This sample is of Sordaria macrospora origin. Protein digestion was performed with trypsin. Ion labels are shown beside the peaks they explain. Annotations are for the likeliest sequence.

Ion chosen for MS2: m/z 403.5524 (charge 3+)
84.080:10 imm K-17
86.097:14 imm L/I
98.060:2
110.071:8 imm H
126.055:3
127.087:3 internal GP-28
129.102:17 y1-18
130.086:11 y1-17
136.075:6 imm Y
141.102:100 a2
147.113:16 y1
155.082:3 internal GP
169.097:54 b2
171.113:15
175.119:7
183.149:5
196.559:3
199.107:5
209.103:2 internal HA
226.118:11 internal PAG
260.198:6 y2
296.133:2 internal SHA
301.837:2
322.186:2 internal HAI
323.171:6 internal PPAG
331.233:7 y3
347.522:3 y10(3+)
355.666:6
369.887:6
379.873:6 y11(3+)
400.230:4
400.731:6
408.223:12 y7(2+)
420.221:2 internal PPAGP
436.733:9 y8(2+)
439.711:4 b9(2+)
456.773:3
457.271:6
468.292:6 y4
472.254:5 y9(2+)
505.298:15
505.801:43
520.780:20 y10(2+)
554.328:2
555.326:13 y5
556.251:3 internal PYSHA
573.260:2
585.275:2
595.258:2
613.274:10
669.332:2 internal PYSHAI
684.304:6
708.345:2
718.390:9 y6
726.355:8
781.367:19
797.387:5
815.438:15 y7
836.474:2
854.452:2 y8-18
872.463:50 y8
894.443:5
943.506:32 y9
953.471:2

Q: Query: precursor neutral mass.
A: 1207.635 Da = 3 × (m/z − 1.00728).

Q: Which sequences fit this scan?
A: APPAGPYSHAIK - 99%